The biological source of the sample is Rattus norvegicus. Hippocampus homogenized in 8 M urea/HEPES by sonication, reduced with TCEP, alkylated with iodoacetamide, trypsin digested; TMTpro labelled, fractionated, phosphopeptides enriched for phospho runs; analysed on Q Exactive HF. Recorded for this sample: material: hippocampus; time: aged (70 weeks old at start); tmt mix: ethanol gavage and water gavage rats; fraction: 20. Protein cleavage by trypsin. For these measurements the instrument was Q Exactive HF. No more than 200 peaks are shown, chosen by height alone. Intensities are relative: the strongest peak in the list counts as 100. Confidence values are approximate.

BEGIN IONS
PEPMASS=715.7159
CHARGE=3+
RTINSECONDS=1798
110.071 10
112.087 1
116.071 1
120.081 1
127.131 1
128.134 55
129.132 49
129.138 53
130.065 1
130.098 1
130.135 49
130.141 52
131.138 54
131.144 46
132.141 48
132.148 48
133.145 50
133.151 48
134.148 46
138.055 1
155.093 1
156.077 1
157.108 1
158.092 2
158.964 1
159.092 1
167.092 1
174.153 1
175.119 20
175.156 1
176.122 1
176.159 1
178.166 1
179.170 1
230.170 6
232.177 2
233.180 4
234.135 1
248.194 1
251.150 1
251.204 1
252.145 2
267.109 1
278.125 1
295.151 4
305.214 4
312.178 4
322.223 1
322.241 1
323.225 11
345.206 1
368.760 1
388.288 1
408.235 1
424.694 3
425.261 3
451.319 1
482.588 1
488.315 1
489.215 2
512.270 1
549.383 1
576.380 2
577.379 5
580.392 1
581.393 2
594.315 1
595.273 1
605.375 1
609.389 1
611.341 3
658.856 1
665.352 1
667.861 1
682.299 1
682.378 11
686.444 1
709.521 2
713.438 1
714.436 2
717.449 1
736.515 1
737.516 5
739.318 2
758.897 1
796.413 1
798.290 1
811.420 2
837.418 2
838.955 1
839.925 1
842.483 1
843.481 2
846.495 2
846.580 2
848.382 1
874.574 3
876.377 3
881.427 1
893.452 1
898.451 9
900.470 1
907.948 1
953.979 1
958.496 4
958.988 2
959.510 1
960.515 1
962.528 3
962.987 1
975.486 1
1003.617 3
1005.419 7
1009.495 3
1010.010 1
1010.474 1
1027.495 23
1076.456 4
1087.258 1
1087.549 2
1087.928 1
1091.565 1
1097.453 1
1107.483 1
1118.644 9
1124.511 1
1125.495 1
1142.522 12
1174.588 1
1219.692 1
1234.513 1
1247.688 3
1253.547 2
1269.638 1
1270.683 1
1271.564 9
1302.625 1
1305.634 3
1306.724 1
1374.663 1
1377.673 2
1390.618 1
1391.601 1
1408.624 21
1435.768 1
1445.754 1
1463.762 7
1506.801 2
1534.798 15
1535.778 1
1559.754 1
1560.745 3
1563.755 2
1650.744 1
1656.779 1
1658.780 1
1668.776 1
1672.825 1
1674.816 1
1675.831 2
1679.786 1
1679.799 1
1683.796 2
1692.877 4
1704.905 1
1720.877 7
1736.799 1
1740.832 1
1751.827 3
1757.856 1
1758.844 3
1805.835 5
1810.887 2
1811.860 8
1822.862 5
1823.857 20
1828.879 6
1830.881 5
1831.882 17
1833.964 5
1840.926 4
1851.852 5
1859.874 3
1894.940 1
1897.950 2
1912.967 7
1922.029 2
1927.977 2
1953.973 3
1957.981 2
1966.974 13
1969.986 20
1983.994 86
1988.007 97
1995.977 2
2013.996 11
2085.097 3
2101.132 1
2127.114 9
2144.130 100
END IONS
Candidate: [TMTpro]-K[TMTpro]HEDESEAWLHR (confidence 99%)
Molecular formula: C82[13C]14H147N23[15N]4O28; Monoisotopic mass: 2144.1260 Da; Explained intensity: 58%; Cleavages seen: 11 of 11; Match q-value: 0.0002; Protein: A-type potassium channel modulatory protein DPP6 (Dpp6, P46101); Protein positions: 415-426; Precursor neutral mass: 2144.126 Da
Annotation: 175.119 [y1 +R]; 312.178 [y2 +H]; 425.261 [y3 +L]; 611.341 [y4 +W]; 682.378 [y5 +A]; 811.420 [y6 +E]; 898.451 [y7 +S]; 1027.495 [y8 +E]; 1142.522 [y9 +D]; 1271.564 [y10 +E]; 1408.624 [y11 +H]; 737.516 [b1 +[TMTpro]-K[TMTpro]]; 874.574 [b2 +H]; 1003.617 [b3 +E]; 1118.644 [b4 +D]; 1247.688 [b5 +E]; 667.861 [b6^2 +S]; 1463.762 [b7 +E]; 1534.798 [b8 +A]; 1720.877 [b9 +W]; 1833.964 [b10 +L]; 157.108 [y1-H2O]; 158.092 [y1-NH3]; 295.151 [y2-NH3]; 408.235 [y3-NH3]; 594.315 [y4-NH3]; 665.352 [y5-NH3]; 881.427 [y7-NH3]; 1010.474 [y8-NH3]; 1124.511 [y9-H2O]; 1125.495 [y9-NH3]; 1253.547 [y10-H2O]; 1390.618 [y11-H2O]; 1391.601 [y11-NH3]; 658.856 [b6-H2O^2]; 1445.754 [b7-H2O]; 758.897 [b8-H2O^2]; 709.521 [a1]; 846.580 [a2]; 1219.692 [a5]; 1435.768 [a7]; 1506.801 [a8]; 1692.877 [a9]; 110.071 [imm. H]; 112.087 [imm. R-NH3]; 159.092 [imm. W]; 305.214 [cleaved tag]; 127.131 [reporter]; 128.134 [reporter]; 129.132 [reporter]; 129.138 [reporter]; 130.135 [reporter]; 130.141 [reporter]; 131.138 [reporter]; 131.144 [reporter]; 132.141 [reporter]; 132.148 [reporter]; 133.145 [reporter]; 133.151 [reporter]; 134.148 [reporter]; 176.122 [y1 M+1]